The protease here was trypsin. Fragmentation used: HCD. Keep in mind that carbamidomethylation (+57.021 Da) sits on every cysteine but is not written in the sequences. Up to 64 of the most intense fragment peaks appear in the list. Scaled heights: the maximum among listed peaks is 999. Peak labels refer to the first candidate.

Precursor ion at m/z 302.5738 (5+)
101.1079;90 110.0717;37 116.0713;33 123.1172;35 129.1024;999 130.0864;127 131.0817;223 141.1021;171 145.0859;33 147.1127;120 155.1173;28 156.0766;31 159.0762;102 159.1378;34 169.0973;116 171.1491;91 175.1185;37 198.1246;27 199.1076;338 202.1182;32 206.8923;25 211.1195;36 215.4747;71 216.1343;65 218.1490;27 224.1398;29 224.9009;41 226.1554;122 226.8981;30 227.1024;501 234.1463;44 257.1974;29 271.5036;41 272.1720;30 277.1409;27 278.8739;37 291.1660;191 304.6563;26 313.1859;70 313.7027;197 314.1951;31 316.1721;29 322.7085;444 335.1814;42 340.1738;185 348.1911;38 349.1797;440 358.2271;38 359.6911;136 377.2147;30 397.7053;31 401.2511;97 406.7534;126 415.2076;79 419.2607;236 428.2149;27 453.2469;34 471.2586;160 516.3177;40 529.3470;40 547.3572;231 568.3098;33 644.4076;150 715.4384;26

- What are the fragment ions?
  101.11 -> imm K, 129.10 -> y1-H2O, 130.09 -> y1-NH3, 131.08 -> SA-CO internal, 141.10 -> AP-CO internal, 147.11 -> y1, 159.08 -> SA internal, 169.10 -> AP internal, 199.11 -> a2, 215.47 -> y6+++, 216.13 -> y2-H2O, 226.16 -> PK internal, 227.10 -> b2, 234.15 -> y2, 257.20 -> KK internal, 271.50 -> y8+++, 291.17 -> y3, 304.66 -> b6-H2O++, 313.19 -> PSK internal, 313.70 -> y6-H2O++, 314.20 -> y6-NH3++, 322.71 -> y6++, 340.17 -> b7-H2O++, 349.18 -> b7++, 358.23 -> y7++, 397.71 -> b8++, 401.25 -> y4-H2O, 406.75 -> y8++, 419.26 -> y4, 471.26 -> PSKSA internal, 529.35 -> y5-H2O, 547.36 -> y5, 568.31 -> PSKSAP internal, 644.41 -> y6

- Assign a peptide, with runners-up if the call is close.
  PEPSKSAPAPKKGSK (prob. 99%)

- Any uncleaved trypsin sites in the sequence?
  3; cleavage was missed after K5, K11 and K12.

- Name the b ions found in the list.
  b2, b7 and b8.

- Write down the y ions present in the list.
  y1, y2, y3, y4, y5, y6, y7 and y8.